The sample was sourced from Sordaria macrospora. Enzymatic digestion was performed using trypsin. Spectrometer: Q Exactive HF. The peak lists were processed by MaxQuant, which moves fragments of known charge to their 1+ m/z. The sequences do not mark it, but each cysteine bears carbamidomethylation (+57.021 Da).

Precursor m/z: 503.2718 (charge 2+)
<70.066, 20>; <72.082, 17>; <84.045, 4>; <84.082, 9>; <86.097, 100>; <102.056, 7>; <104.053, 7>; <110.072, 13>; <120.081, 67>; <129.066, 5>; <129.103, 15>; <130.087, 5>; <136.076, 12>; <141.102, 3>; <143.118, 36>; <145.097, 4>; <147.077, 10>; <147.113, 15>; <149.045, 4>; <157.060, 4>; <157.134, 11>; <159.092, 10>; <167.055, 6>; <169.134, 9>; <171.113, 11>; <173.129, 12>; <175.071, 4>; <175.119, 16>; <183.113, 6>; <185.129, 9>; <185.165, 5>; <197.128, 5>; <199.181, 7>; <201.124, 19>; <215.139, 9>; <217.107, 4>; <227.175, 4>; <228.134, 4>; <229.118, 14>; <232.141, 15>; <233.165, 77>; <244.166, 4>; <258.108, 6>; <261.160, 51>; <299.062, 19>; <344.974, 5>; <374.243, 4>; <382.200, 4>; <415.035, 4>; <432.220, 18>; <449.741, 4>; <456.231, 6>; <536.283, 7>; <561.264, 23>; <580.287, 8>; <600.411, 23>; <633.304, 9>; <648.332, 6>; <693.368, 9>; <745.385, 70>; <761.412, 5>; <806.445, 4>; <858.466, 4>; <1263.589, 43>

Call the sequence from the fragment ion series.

Precursor neutral mass is 1004.529 Da (m/z 503.2718, charge state 2+).

y ladder, starting at 19.018 for water plus a proton, read from the C-terminus:
y1 175.119: +156.101 = R
y2 232.141: +57.022 = G
y4 432.220: +200.079 = perhaps A + E (order unknown)
y5 561.264: +129.044 = E
y7 745.385: +184.121 = perhaps A + L/I (order unknown)
y8 858.466: +113.081 = L/I
MH+ exceeds the last y ion by 147.07, corresponding to F

b ladder, starting at 1.007 for a proton, read from the N-terminus:
b2 261.160: +260.153 = perhaps F + L/I (order unknown)
b3 374.243: +113.083 = L/I

b 374.243 plus y 561.264 differs from the neutral mass plus two protons by 71.04 = A

That gives FLLAE<gap 200.079>GR; these steps do not settle the rest. Leu and Ile weigh the same, so both are written L.

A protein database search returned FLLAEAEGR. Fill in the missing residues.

Gap 200.079 -> AE (200.080)
Calculated mass 1004.529 Da; observed 1004.529 Da.

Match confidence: 99%
Interpreted peaks: y1 +R at 175.119, y2 +G at 232.141, y4 +AE at 432.220, y5 +E at 561.264, y7 +LA at 745.385, y8 +L at 858.466, b2 +FL at 261.160, b3 +L at 374.243, a2 at 233.165, int. LA-CO at 157.134, int. LA at 185.129, int. LL-CO at 199.181, int. LL at 227.175, int. AEG at 258.108, imm E-H2O at 84.045, imm L/I at 86.097, imm E at 102.056, imm F at 120.081